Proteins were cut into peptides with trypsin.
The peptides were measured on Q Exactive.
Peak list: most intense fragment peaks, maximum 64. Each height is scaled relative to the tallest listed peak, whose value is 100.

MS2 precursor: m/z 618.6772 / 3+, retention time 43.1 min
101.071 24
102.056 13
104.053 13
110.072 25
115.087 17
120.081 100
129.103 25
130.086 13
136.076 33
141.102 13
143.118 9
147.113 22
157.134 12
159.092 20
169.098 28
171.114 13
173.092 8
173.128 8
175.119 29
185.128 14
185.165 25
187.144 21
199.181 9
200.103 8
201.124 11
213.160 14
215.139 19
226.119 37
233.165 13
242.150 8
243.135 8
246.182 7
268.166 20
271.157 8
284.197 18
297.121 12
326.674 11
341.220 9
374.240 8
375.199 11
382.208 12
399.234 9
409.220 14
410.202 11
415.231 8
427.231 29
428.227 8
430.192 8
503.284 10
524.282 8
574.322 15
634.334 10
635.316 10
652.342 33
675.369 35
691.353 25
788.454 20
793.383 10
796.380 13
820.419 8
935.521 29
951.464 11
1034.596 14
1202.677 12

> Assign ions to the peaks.
147.113,y1
246.182,y2
374.240,y3
503.284,y4
574.322,y5
675.369,y6
788.454,y7
935.521,y8
1034.596,y9
1202.677,y11
200.103,b2
427.231,b5
524.282,b6
652.342,b7
129.103,y1-H2O
130.086,y1-NH3
297.121,b4-NH3
409.220,b5-H2O
410.202,b5-NH3
634.334,b7-H2O
635.316,b7-NH3
101.071,a1
399.234,a5
141.102,internal PA-CO
143.118,internal GL-CO
169.098,internal PA
171.114,internal GL
173.092,internal TA
187.144,internal IT-CO
215.139,internal IT
226.119,internal PQ
268.166,internal GLP
415.231,internal PAVF
430.192,internal TAEQ
102.056,Imm-E
120.081,Imm-F

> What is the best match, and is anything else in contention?
QAGGLPQPAVFITAEQVK
Posterior probability: 0.99

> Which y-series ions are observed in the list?
y1, y2, y3, y4, y5, y6, y7, y8, y9 and y11.